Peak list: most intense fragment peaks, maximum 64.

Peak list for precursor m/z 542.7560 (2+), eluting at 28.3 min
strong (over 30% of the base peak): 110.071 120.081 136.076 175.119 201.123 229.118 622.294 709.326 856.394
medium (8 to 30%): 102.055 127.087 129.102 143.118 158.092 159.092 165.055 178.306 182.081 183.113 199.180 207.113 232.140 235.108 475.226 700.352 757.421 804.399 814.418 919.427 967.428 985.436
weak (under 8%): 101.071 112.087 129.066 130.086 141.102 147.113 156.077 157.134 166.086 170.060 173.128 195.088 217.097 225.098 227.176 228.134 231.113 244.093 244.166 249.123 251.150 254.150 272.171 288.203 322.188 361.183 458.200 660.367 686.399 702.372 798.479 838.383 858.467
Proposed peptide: VEFSFNEGR (very high)
Theoretical neutral mass: 1083.4985 Da
Precursor error: -1.0 ppm
Residues the ladder does not order: none
Annotated peaks:
- immonium E, 102.055
- immonium R-17, 112.087
- immonium F, 120.081
- y(1)-17, 158.092
- y(1), 175.119
- a(2), 201.123
- int. FS-28, 207.113
- int. FS-18, 217.097
- b(2), 229.118
- y(2), 232.140
- int. FS, 235.108
- int. NE, 244.093
- y(3), 361.183
- y(4)-17, 458.200
- y(4), 475.226
- y(5), 622.294
- y(6), 709.326
- y(7)-18, 838.383
- y(7), 856.394
- y(8)-18, 967.428
- y(8), 985.436

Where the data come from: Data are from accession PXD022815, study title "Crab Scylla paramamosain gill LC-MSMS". Sample from Scylla paramamosain. Enzyme: trypsin. Acquisition details: instrument Orbitrap Fusion Lumos, fragmentation HCD.